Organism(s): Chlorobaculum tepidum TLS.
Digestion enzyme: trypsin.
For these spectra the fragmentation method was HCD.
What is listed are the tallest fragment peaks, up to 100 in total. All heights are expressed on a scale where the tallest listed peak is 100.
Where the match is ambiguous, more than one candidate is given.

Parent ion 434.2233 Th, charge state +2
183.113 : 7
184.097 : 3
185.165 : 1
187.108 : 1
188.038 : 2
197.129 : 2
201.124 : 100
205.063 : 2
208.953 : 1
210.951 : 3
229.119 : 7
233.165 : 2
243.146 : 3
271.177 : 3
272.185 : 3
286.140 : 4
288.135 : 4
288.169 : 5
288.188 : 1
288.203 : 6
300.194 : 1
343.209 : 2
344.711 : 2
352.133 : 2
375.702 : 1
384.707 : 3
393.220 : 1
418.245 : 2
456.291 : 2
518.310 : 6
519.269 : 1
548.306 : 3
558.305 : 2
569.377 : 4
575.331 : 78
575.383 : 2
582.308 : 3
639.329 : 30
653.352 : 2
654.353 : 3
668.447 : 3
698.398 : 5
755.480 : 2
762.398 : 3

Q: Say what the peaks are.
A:
| m/z | ion |
|---|---|
| 288.203 | y2 +IR |
| 582.308 | y4 +M(+15.99)F |
| 639.329 | y5 +G |
| 229.119 | b2 +DL |
| 286.140 | b3 +G |
| 271.177 | y2-NH3 |
| 418.245 | y3-NH3 |
| 518.310 | y4-CH4SO |
| 575.331 | y5-CH4SO |
| 201.124 | a2 |
| 205.063 | internal GM(+15.99) |
| 352.133 | internal GM(+15.99)F |

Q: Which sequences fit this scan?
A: DLGM(+15.99)FIR
Confidence: fairly confident
Other possibilities: nothing close
Probable co-eluting peptide: LSVLLPAR, 2+, precursor 434.78. Ions: b3 300.194, y3 343.209, y4 456.291, y5 569.377, y6 668.447, y7 755.480